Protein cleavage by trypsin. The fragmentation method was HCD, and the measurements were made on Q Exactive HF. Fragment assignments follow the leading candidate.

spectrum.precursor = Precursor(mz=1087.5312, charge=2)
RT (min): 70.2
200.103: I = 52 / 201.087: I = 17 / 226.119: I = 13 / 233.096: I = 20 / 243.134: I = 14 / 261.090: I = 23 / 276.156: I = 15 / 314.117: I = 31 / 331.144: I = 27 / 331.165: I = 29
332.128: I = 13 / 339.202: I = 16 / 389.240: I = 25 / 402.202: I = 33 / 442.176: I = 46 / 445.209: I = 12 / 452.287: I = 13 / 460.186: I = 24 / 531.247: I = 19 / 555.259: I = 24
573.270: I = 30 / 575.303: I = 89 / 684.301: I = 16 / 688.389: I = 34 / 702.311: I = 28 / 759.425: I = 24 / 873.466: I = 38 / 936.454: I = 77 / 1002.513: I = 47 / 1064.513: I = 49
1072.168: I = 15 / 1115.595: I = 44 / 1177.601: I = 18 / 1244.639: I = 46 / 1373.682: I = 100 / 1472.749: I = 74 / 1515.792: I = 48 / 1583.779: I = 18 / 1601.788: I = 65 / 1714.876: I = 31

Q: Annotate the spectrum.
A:
* 276.156 = y(2) +EK
* 389.240 = y(3) +L
* 575.303 = y(5) +GE
* 688.389 = y(6) +I
* 759.425 = y(7) +A
* 873.466 = y(8) +N
* 1002.513 = y(9) +E
* 1115.595 = y(10) +L
* 1244.639 = y(11) +E
* 1373.682 = y(12) +E
* 1472.749 = y(13) +V
* 1601.788 = y(14) +E
* 1714.876 = y(15) +L
* 261.090 = b(2) +EM
* 332.128 = b(3) +A
* 460.186 = b(4) +Q
* 573.270 = b(5) +L
* 702.311 = b(6) +E
* 1583.779 = y(14)-H2O
* 314.117 = b(3)-H2O
* 442.176 = b(4)-H2O
* 555.259 = b(5)-H2O
* 684.301 = b(6)-H2O
* 233.096 = a(2)
* 200.103 = int. AQ
* 243.134 = int. LE
* 331.144 = int. MAQ

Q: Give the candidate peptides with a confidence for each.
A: EMAQLEVEELENAIGELEK, probability 0.99

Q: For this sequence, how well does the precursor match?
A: Since the calculated m/z is 1087.5303, the error works out to +0.8 ppm.